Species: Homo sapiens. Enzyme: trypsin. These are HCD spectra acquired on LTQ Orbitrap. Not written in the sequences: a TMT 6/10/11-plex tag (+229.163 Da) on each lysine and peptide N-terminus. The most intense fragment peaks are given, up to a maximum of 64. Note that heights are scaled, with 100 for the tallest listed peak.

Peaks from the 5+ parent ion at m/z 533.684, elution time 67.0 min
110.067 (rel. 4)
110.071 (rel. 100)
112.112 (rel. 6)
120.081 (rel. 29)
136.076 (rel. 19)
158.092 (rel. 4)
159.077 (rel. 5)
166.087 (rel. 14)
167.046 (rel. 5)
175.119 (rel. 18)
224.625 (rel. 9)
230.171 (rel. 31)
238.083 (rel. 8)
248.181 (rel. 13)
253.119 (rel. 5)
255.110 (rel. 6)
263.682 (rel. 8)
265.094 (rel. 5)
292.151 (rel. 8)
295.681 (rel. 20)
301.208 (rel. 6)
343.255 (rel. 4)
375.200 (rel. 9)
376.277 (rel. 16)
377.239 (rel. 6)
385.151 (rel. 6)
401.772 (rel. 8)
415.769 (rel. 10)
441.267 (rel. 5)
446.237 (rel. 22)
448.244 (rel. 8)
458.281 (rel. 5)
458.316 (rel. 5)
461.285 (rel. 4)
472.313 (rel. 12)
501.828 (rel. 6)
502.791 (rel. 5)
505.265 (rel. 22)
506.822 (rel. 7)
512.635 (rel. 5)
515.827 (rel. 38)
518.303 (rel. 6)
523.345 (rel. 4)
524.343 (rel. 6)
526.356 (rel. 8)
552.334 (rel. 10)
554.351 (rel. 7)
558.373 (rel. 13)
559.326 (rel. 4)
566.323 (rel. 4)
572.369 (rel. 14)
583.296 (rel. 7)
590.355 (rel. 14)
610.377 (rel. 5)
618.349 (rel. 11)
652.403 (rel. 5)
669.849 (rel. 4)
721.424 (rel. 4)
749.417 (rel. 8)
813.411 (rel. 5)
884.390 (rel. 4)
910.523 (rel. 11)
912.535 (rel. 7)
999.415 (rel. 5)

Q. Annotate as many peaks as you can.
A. y1 +R 175.119; y3 +AE 375.200; y4 +A 446.237; y5 +H 583.296; y5^2+ 292.151; y8 +GED 884.390; y9 +D 999.415; b3^2+ +KGW 415.769; b4^2+ +L 472.313; b5^2+ +S 515.827; b6^2+ +L 572.369; b8^3+ +HT 461.285; b10^3+ +GN 518.303; y1-NH3 158.092; b5-H2O^2+ 506.822; b13-H2O^2+ 910.523; internal TG 159.077; immonium H 110.071; intact tag 230.171

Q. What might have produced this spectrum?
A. {"KGWLSLHTGNLDGEDHAAER": "very strong"}

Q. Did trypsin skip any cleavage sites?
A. missed=1; after K1.

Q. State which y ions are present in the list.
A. y1, y3, y4, y5, y8 and y9.

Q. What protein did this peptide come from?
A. Small ribosomal subunit protein uS3m (MRPS24, Q96EL2), residues 66 to 85.